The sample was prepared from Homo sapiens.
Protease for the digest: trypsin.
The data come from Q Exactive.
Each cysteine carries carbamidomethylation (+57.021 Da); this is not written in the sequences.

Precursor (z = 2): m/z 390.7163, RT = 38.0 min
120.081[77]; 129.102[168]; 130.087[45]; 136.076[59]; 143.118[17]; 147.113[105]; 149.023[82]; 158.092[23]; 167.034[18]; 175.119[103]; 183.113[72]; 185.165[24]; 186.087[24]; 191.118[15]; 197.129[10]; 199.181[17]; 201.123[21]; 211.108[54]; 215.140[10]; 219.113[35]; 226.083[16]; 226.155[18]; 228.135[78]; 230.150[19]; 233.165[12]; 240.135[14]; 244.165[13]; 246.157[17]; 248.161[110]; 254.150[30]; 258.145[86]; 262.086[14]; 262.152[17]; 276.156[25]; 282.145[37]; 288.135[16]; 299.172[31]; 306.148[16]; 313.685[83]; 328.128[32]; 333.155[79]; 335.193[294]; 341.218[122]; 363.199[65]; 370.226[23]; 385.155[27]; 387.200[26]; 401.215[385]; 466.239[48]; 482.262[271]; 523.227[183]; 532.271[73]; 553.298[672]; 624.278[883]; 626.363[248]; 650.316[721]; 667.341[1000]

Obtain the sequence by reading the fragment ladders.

With m/z 390.7163 and charge 2+, the precursor has a neutral mass of 779.418 Da.

y ladder, read from the C-terminal end, beginning with water plus a proton (19.018):
y1 147.113: +128.095 = K
y2 248.161: +101.048 = T
y3 335.193: +87.032 = S
y4 482.262: +147.069 = F
y5 553.298: +71.036 = A
y6 667.341: +114.043 = N
Whole peptide (MH+) minus the last y ion: 113.08 = L/I

The b ions, taken from the N-terminus, build up from a proton (1.007):
b2 228.135: +227.128 = perhaps A + R, or L/I + N, or Q + V (order unknown)
b3 299.172: +71.037 = A

Record: peptide LNAFSTK, matched; mass 779.418 Da, calculated. The masses do not tell L from I, so that choice is not read from the ladders.

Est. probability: 99%
Ions assigned: y(1) at 147.113; y(2) at 248.161; y(3) at 335.193; y(4) at 482.262; y(5) at 553.298; y(6) at 667.341; b(2) at 228.135; b(3) at 299.172; y(1)-H2O at 129.102; y(1)-NH3 at 130.087; y(2)-H2O at 230.150; y(6)-NH3 at 650.316; b(2)-NH3 at 211.108; b(3)-NH3 at 282.145; int. NA-CO at 158.092; int. NA at 186.087; int. AF-CO at 191.118; int. AF at 219.113; int. AFS-H2O at 288.135; int. AFS at 306.148; int. NAF at 333.155; immonium F at 120.081